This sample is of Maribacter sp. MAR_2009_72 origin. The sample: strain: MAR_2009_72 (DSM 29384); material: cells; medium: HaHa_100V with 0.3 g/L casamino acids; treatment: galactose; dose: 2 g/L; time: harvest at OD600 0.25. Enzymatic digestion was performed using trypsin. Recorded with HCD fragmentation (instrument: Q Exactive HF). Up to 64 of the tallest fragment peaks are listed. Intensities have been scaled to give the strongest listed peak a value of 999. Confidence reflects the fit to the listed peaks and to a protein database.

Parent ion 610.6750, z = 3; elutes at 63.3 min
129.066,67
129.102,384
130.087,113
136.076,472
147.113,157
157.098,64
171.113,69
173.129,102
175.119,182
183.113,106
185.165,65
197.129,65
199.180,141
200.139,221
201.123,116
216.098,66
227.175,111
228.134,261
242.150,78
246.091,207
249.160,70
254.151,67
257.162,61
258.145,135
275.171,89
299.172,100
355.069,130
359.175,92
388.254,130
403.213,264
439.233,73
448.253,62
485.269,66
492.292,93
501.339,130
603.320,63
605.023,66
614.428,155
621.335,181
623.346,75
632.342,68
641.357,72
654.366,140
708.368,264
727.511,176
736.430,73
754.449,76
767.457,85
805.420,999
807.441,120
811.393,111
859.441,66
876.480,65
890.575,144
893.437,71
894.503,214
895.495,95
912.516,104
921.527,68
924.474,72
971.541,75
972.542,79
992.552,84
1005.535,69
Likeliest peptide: EGLKVNIASIPSEGLFR 0.50; else EGLKVNIASIPSEGIFR 0.50
These differ only by I and L, which have the same mass.
Fragment ions (first sequence): 175.119 is y1 +R | 492.292 is y4 +GLF | 621.335 is y5 +E | 708.368 is y6 +S | 805.420 is y7 +P | 403.213 is y7++ | 1005.535 is y9 +SI | 641.357 is b6 | 754.449 is b7 +I | 912.516 is b9 +AS | 603.320 is y5-H2O | 623.346 is b6-H2O | 736.430 is b7-H2O | 894.503 is b9-H2O | 895.495 is b9-NH3 | 299.172 is int NIA
Probable co-eluting peptide: QQSIKENLYLLLLQK [z=3] - 147.113 is y1 | 275.171 is y2 | 388.254 is y3 | 501.339 is y4 | 727.511 is y6 | 890.575 is y7